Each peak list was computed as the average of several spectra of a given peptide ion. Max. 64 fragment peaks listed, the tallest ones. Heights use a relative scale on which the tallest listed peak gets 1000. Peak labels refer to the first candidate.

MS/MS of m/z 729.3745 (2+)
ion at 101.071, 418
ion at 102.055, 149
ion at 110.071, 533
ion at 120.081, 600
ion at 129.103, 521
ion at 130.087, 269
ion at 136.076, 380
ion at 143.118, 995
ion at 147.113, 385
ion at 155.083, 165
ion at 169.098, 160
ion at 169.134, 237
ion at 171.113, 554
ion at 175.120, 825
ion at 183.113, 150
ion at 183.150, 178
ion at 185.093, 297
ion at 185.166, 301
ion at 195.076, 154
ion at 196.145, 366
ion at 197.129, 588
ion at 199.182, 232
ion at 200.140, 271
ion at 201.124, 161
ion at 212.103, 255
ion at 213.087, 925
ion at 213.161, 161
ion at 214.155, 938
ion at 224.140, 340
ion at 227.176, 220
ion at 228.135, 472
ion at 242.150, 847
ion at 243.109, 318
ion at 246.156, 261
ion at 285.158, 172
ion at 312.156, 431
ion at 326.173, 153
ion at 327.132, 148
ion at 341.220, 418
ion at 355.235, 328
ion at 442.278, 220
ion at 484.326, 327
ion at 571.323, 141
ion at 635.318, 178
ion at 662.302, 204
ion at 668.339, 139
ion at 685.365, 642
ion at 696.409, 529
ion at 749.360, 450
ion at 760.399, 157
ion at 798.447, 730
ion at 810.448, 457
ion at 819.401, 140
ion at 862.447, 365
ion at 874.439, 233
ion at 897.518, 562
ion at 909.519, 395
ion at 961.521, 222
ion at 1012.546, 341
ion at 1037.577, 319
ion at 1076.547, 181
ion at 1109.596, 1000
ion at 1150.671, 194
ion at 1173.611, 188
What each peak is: 175.120 (y1 +R) | 246.156 (y2 +A) | 635.318 (y5 +ELM[Oxidation]) | 749.360 (y6 +N) | 862.447 (y7 +L) | 961.521 (y8 +V) | 1076.547 (y9 +D) | 1173.611 (y10 +P) | 171.113 (b2 +GL) | 285.158 (b3 +N) | 442.278 (y4-CH4SO) | 571.323 (y5-CH4SO) | 685.365 (y6-CH4SO) | 798.447 (y7-CH4SO) | 897.518 (y8-CH4SO) | 1012.546 (y9-CH4SO) | 1109.596 (y10-CH4SO) | 143.118 (a2) | 102.055 (E immonium)
Peptide call: GLNPDVLNELM[Oxidation]AR (prob. 99%)
Modifications: oxidation on M11; Formula: C61H104N18O21S; Theoretical neutral mass: 1456.7344 Da; Matched intensity: 35%; Residues the ladder does not order: G1-L2, E9-M11

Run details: organism=Escherichia coli. The peptide ions were fragmented by HCD.